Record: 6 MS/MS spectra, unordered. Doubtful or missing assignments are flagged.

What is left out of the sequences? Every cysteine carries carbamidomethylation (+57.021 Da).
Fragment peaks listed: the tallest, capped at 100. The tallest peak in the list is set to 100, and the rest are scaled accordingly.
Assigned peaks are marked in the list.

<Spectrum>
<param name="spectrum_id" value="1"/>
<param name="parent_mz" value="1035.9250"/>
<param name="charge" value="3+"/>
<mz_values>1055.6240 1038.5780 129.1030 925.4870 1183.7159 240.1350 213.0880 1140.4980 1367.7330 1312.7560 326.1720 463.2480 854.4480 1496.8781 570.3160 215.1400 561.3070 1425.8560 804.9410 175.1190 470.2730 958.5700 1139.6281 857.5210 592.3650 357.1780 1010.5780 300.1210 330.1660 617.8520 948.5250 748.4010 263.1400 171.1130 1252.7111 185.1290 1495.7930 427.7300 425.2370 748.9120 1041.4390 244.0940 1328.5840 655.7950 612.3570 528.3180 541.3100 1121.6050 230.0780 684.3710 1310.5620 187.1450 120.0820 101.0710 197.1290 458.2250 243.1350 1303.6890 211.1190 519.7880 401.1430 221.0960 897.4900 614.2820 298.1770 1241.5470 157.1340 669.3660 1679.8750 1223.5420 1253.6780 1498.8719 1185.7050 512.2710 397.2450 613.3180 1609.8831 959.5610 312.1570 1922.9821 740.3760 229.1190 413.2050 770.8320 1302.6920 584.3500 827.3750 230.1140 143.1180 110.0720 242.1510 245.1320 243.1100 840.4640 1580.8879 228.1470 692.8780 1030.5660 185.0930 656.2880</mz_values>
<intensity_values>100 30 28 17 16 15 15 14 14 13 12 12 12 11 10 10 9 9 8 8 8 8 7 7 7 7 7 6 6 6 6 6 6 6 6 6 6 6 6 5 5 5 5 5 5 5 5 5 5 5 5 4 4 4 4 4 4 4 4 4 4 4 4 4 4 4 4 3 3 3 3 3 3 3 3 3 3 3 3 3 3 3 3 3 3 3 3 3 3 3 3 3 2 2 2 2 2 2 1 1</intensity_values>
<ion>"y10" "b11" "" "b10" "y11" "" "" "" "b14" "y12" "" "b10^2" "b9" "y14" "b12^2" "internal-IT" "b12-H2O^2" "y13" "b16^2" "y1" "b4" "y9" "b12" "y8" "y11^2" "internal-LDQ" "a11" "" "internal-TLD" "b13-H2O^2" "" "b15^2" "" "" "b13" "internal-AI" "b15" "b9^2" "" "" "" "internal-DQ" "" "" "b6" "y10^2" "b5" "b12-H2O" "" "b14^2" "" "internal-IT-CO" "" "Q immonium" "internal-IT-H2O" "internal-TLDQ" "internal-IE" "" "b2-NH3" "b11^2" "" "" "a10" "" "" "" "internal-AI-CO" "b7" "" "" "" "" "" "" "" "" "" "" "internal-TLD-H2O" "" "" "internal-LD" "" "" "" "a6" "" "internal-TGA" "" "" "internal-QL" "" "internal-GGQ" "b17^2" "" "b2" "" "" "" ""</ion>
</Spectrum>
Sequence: ARIEAAGGQAITLDQLALEKPTGANTLLLR picked at isotope +1
Probability: 99%

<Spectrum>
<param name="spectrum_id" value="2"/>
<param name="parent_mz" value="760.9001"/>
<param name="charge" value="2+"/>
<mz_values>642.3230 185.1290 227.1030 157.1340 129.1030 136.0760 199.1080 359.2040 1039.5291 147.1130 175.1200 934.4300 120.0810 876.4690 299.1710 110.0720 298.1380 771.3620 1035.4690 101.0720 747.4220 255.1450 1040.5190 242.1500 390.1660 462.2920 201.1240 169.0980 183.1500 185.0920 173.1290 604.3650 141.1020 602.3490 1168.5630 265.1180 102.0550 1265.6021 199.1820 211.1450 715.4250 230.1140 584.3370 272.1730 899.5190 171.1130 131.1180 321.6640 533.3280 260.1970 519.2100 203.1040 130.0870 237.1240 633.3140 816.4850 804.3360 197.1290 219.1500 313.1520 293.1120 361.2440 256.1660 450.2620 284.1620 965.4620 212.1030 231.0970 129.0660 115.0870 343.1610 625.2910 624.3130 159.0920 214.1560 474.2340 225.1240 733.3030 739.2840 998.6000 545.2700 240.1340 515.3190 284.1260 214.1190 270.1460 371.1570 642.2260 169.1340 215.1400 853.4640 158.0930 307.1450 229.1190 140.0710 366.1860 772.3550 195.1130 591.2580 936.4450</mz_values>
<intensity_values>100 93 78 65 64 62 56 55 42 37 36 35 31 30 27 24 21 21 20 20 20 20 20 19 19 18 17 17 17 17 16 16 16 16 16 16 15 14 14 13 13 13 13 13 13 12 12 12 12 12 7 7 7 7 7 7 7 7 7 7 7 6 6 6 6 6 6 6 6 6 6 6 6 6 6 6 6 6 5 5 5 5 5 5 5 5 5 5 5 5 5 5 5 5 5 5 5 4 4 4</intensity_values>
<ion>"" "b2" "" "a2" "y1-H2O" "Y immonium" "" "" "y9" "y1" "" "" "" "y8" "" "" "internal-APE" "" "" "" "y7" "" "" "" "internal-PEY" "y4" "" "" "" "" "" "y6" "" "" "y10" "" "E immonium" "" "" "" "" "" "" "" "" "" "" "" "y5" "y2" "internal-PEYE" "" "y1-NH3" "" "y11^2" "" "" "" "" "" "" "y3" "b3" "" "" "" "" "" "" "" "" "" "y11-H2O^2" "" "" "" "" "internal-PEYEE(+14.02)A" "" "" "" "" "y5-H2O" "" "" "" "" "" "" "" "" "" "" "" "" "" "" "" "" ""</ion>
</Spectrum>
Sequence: ALAPEYEE(+14.02)AATTLK
Probability: 85%

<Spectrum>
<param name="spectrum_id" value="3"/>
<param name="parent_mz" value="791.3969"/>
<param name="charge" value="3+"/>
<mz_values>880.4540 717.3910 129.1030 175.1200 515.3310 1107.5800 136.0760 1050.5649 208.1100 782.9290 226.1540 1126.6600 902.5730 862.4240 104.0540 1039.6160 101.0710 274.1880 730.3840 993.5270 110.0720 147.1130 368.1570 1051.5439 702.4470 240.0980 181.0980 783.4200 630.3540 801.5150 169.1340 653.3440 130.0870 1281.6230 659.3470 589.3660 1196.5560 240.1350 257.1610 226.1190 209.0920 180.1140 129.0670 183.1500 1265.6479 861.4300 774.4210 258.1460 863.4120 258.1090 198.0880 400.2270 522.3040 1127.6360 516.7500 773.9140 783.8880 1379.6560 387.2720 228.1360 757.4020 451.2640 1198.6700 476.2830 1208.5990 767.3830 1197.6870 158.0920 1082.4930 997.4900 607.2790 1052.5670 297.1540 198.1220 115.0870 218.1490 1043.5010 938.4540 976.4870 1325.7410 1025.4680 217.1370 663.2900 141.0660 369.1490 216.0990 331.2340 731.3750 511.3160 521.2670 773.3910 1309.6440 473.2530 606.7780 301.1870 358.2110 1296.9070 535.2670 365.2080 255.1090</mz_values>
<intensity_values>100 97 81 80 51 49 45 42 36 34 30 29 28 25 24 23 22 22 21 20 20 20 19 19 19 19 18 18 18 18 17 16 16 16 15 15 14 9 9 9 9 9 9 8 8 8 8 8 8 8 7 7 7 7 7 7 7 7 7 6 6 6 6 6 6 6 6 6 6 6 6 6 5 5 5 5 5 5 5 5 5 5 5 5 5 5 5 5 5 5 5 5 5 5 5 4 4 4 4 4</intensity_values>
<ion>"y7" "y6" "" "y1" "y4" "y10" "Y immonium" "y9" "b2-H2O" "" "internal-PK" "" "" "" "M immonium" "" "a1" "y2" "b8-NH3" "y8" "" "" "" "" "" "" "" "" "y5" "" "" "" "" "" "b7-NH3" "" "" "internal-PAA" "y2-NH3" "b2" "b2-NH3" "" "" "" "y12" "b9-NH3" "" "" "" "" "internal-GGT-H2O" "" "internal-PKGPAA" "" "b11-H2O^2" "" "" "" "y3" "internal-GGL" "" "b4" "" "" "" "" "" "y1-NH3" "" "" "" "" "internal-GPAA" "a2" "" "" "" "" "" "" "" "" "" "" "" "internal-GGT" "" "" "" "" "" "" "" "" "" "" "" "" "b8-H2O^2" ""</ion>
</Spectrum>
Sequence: QPPKGPAAMN(+0.98)GGGTGGLYSDQLVR
Probability: 65%
Other contenders: QPPKGPAAMNGGGTGGLYSDQLVR picked at isotope +1 (25%)
Either deamidation, or the instrument picked a heavier isotope.

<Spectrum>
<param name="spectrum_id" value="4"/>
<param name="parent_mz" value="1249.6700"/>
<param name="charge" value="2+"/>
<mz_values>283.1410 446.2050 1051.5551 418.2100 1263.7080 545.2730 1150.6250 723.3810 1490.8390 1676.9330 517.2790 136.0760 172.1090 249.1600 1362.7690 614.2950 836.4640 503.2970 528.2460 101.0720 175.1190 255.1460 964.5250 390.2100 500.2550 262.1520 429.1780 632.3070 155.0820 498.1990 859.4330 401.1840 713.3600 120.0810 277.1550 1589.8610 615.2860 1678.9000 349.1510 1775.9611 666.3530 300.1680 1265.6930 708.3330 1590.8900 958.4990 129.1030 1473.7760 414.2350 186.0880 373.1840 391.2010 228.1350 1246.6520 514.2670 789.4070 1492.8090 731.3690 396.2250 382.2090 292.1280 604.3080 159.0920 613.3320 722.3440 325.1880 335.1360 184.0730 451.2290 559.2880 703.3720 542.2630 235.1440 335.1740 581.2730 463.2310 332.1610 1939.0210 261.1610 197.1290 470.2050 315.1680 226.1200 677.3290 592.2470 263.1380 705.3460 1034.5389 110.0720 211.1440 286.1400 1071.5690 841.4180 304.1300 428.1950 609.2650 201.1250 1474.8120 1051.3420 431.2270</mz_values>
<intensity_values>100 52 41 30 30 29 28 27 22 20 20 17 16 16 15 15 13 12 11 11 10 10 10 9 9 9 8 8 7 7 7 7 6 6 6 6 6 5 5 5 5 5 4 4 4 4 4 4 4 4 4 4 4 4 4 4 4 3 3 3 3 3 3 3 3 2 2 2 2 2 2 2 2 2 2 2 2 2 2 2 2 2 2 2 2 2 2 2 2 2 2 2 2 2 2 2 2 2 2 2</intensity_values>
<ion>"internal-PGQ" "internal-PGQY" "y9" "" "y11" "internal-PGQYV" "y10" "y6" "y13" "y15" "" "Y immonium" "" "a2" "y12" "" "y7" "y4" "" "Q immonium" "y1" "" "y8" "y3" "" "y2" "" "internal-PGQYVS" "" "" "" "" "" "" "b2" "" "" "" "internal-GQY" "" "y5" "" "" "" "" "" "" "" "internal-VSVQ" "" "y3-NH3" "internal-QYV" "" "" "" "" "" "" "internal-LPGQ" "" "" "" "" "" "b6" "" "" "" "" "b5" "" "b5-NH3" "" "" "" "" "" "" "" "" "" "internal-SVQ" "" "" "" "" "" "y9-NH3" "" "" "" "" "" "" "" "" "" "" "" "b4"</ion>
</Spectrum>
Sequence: YLPGQYVSVQVLVSQLGYLQSR picked at isotope +1
Probability: 85%

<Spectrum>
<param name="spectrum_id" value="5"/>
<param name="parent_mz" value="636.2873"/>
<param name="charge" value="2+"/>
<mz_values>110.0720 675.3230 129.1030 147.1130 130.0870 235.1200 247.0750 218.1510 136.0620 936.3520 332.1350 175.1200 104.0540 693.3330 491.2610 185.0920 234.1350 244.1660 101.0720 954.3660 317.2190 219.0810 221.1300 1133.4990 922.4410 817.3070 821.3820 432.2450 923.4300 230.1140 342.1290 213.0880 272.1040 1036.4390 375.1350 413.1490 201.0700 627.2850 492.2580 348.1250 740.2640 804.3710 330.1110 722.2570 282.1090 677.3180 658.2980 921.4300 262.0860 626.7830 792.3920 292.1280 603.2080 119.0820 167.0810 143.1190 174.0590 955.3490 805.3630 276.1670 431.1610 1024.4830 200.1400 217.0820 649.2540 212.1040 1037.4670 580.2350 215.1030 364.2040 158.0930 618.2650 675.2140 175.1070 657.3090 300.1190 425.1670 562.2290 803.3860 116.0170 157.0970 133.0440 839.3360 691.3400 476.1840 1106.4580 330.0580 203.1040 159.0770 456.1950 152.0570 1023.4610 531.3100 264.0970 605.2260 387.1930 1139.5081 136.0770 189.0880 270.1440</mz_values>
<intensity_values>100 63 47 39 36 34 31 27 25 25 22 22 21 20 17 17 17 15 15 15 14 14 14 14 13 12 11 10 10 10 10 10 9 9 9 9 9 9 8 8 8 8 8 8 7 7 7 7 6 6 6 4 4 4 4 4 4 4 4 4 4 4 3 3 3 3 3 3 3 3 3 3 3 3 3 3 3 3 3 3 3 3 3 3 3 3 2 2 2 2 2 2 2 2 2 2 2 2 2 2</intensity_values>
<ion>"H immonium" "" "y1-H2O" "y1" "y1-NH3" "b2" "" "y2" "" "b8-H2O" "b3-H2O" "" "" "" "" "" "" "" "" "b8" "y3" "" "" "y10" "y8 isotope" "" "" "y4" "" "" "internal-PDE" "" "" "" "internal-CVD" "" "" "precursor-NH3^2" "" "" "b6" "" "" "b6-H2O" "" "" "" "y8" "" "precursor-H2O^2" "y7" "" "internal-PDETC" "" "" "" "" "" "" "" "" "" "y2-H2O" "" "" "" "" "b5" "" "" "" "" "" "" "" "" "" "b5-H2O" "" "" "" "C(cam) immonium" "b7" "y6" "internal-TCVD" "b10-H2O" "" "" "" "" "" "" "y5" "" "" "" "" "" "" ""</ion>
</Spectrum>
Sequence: HPDETCVDVAK picked at isotope +1
Probability: 99%

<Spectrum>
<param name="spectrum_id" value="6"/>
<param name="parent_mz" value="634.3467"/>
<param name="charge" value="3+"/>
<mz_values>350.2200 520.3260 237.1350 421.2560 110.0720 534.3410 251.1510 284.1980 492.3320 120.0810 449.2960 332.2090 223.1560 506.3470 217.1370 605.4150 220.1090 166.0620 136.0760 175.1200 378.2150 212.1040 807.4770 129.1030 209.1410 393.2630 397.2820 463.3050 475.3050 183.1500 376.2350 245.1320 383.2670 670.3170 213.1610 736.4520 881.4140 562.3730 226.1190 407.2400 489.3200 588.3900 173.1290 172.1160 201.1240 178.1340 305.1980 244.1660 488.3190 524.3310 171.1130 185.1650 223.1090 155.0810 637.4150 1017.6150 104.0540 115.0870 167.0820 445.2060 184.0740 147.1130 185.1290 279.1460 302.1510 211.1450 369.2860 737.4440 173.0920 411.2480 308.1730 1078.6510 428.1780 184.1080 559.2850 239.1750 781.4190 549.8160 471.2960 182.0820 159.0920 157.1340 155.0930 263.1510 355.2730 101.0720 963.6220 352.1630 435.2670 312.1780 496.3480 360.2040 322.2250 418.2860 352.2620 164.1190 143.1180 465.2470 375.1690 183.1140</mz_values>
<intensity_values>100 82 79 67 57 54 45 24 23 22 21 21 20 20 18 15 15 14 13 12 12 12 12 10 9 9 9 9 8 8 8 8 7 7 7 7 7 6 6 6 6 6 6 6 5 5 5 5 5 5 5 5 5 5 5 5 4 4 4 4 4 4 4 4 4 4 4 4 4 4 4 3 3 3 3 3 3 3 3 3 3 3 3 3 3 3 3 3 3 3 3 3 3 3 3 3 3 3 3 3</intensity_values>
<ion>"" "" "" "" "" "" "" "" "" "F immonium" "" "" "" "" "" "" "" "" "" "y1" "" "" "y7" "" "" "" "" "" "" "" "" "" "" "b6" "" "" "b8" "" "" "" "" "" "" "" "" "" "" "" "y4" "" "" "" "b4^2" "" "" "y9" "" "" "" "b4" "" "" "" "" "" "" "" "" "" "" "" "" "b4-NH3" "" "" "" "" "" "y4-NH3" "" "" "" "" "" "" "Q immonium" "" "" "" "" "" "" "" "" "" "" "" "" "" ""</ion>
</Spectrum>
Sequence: KSDNPQPNPLATFVTLR picked at isotope +3
Probability: 40%

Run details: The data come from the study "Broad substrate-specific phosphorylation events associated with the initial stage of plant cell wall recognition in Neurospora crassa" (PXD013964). The origin of the sample is Neurospora crassa. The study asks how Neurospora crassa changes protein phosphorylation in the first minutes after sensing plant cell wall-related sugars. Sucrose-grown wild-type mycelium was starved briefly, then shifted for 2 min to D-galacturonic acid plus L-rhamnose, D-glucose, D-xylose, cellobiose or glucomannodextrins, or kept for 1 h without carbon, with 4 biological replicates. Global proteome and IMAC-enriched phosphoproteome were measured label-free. Sample conditions: strain: FGSC 2489; genotype: wild type; medium: Vogel's salts, pre-grown on 2% sucrose; treatment: cellobiose; dose: 0.5%; time: 2 minute. The protease here was trypsin. Which instrument? Q Exactive.